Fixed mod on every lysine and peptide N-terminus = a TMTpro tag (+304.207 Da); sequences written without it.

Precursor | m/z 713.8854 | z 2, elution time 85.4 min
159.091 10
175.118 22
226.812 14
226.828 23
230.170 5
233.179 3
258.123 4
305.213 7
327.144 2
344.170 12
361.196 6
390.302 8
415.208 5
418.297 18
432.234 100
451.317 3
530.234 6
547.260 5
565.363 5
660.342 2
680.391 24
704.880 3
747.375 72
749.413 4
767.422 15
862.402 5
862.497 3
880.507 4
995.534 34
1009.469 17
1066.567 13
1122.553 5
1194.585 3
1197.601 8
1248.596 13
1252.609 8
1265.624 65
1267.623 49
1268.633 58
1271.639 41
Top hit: LFDSIDAWR
Confidence: 0.99
Not ruled out: none close
Theoretical neutral mass: 1425.7577 Da | Intensity explained: 58% | Bond coverage: 8 of 8 | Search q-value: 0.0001
Peak labels:
175.12 y1
361.20 y2
432.23 y3
547.26 y4
660.34 y5
747.38 y6
862.40 y7
1009.47 y8
418.30 b1
565.36 b2
680.39 b3
767.42 b4
880.51 b5
995.53 b6
1066.57 b7
344.17 y2-NH3
415.21 y3-NH3
530.23 y4-NH3
749.41 b4-H2O
862.50 b5-H2O
390.30 a1
704.88 p-H2O++
258.12 int. AW
159.09 imm. W
305.21 intact tag

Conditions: Protease for the digest: trypsin. What were the spectra measured on? Orbitrap Fusion Lumos.